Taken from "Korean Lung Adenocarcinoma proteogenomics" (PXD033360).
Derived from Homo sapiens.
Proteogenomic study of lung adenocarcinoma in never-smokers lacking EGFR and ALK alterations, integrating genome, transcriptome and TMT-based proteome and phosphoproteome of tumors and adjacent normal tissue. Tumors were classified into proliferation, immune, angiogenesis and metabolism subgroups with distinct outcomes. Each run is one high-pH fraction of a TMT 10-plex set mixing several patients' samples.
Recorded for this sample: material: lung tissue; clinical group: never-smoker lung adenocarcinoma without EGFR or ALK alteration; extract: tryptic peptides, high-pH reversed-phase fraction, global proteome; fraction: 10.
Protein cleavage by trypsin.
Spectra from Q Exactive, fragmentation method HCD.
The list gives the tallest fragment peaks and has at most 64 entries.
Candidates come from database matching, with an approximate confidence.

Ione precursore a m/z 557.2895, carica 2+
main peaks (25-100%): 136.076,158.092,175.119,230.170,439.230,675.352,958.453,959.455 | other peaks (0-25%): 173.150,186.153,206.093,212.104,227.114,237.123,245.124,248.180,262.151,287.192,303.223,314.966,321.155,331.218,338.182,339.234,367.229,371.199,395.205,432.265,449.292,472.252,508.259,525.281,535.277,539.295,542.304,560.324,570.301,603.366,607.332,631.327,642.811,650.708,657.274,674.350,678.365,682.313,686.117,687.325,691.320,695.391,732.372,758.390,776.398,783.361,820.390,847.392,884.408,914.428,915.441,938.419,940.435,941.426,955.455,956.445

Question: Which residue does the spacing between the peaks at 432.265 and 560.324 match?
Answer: The observed gap, 128.059, agrees with the residue mass of glutamine (Q), 128.059.

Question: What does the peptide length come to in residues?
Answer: A total of 7 residues.

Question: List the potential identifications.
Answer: [TMT6plex]-TTQDTYR - 0.99

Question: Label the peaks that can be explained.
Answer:
- 175.119: y1 +R
- 338.182: y2 +Y
- 439.230: y3 +T
- 682.313: y5 +QD
- 783.361: y6 +T
- 331.218: b1 +[TMT6plex]-T
- 432.265: b2 +T
- 560.324: b3 +Q
- 675.352: b4 +D
- 776.398: b5 +T
- 158.092: y1-NH3
- 321.155: y2-NH3
- 758.390: b5-H2O
- 303.223: a1
- 136.076: immonium Y
- 230.170: tag ion

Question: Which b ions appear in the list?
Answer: b1, b2, b3, b4 and b5.

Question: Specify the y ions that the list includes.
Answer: y1, y2, y3, y5 and y6.

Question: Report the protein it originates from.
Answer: Cilia- and flagella-associated protein 276 (CFAP276, Q5T5A4), residues 99 to 105.

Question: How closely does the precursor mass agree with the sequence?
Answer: Theoretical m/z = 557.2905, thus error = -1.8 ppm.